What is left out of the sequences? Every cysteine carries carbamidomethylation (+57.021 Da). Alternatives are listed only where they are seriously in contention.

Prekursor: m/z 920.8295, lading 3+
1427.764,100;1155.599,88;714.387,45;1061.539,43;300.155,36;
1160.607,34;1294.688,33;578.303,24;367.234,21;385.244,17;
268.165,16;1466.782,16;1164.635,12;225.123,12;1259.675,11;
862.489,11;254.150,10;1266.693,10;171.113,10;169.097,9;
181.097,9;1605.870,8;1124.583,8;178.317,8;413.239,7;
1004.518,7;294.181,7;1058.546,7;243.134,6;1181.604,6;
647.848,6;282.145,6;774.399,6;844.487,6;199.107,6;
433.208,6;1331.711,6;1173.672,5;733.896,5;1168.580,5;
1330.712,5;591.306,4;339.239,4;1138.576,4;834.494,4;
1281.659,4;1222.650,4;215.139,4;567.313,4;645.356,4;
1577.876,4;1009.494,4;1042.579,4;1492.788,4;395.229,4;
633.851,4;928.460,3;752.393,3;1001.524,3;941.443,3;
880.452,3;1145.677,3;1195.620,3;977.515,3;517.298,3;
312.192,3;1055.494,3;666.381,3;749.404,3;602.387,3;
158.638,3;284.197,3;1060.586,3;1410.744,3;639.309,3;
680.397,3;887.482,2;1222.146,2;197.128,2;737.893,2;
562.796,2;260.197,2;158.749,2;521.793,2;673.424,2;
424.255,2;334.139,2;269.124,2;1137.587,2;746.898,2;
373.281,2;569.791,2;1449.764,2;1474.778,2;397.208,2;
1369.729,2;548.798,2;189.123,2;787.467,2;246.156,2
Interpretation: VAFDPNQRPVGIPTIPGNLEQLQEK
Chance of being right: 50%
Other possibilities: VAFDPNQRPVGIPTLPGNLEQLQEK 50%
Neutral mass: 2759.467 Da
Annotated peaks (first sequence): [(171.113, "b2"), (254.150, "int PVG"), (268.165, "int GIP"), (269.124, "int PGN"), (294.181, "int IPT-18"), (312.192, "int IPT"), (334.139, "int AFD"), (367.234, "int PVGI"), (433.208, "b4"), (517.298, "y4"), (562.796, "b10(2+)"), (569.791, "y10-17(2+)"), (578.303, "y10(2+)"), (591.306, "b11(2+)"), (639.309, "int PGNLEQ"), (645.356, "y5"), (647.848, "b12(2+)"), (733.896, "y13(2+)"), (737.893, "b14-18(2+)"), (746.898, "b14(2+)"), (774.399, "y6"), (887.482, "y7"), (928.460, "b8"), (1001.524, "y8"), (1058.546, "y9"), (1124.583, "b10"), (1137.587, "y10-18"), (1138.576, "y10-17"), (1155.599, "y10"), (1164.635, "y21(2+)"), (1181.604, "b11"), (1222.146, "y22(2+)"), (1222.650, "y22(2+) iso1"), (1266.693, "a12"), (1294.688, "b12"), (1369.729, "y12"), (1449.764, "y13-17"), (1466.782, "y13"), (1474.778, "b14-18"), (1492.788, "b14"), (1577.876, "a15"), (1605.870, "b15")]
Another precursor seems to contribute: ELGIPAVVGCGNATQLLK (2+, m/z 920.50): b2 243.134, y2 260.197, b3 300.155, y3 373.281, b4 413.239, y5 602.387, y6 673.424, b7 680.397, y7 787.467, y8 844.487, y9 1004.518, y10 1061.539, y11 1160.607, y12 1259.675, y13 1330.712, y14 1427.764

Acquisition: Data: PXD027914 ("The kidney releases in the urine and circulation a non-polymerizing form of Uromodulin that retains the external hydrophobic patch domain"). Sample conditions: organism: Homo sapiens; method: Orbitrap Fusion Lumos, trypsin digest, EThcD. Digestion enzyme: trypsin. Frag. method: HCD.